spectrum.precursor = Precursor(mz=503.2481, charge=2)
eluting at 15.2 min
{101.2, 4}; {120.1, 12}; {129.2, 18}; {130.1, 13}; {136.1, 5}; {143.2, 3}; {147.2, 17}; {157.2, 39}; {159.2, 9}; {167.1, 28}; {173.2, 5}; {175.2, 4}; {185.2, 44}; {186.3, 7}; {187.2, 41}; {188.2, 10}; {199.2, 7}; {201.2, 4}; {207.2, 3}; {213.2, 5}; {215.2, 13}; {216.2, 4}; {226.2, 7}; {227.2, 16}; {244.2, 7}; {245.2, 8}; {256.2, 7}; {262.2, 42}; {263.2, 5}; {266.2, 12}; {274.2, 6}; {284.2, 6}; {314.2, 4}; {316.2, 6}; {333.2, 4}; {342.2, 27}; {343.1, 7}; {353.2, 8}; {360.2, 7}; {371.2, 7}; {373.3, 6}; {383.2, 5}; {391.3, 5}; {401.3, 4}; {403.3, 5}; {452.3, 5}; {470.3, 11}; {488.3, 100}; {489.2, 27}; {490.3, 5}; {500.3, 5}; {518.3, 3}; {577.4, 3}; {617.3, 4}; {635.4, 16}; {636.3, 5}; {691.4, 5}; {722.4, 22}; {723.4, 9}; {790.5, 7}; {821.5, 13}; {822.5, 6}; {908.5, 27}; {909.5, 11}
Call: PSVSFPEDK (confidence 0.99)
Theoretical neutral mass: 1004.4815 Da
Mass error: +0.2 ppm
Cleavages seen: 8 of 8
Protein match: Malate dehydrogenase (408950, A0A7M7R6T1)
Stretches of unproven order: none
Fragment annotation: 488.3 is y4, 185.2 is b2, 262.2 is y2, 157.2 is a2, 167.1 is b2-H2O, 489.2 is y4+i, 908.5 is y8, 722.4 is y6, 129.2 is y1-H2O, 147.2 is y1, 635.4 is y5, 821.5 is y7, 120.1 is imm F, 266.2 is b3-H2O, 909.5 is y8+i, 470.3 is y4-H2O, 723.4 is y6+i, 353.2 is b4-H2O, 371.2 is b4, 256.2 is a3, 244.2 is y2-H2O, 284.2 is b3, 373.3 is y3-H2O, 822.5 is y7+i, 636.3 is y5+i, 500.3 is b5-H2O, 391.3 is y3, 617.3 is y5-H2O, 518.3 is b5

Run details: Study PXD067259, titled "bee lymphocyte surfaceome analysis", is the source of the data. The sample was obtained from Apis mellifera. Sample conditions: material: hemocytes; extract: cell-surface tryptic shaving peptides. The peptides come from proteins digested with trypsin. The instrument was Orbitrap Exploris 240, and the fragmentation method was HCD. Fragment masses are of low resolution, good to about 0.5 m/z.